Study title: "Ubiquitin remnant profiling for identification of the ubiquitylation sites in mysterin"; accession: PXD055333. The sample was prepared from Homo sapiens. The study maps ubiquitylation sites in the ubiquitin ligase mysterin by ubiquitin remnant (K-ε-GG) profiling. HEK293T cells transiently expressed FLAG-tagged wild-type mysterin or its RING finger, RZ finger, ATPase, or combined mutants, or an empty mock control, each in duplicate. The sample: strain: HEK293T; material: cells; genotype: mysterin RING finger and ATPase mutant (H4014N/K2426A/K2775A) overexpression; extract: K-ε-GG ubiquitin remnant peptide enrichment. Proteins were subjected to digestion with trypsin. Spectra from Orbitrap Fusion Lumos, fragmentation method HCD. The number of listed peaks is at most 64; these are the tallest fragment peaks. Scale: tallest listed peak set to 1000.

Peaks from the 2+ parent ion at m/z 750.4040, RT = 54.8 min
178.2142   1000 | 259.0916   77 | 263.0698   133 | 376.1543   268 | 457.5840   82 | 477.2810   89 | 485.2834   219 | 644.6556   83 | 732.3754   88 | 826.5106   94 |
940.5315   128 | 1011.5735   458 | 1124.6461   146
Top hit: DM[Oxidation]LLANK[GG]VPAAAR
P(correct): 0.90
Mods: oxidation on M2 and a diglycine remnant of ubiquitin on K7
Formula: C63H110N20O20S
Calculated monoisotopic mass: 1498.7926 Da
Mass error: +0.6 ppm
Share of listed intensity explained: 47%
Measured neutral mass: 1498.793 Da
Residues whose order the peaks leave open: D1-M2, N6-V8, P9-R13
Peak assignments: 263.0698 b2, 376.1543 b3, 485.2834 y5, 940.5315 y8, 1011.5735 y9, 1124.6461 y10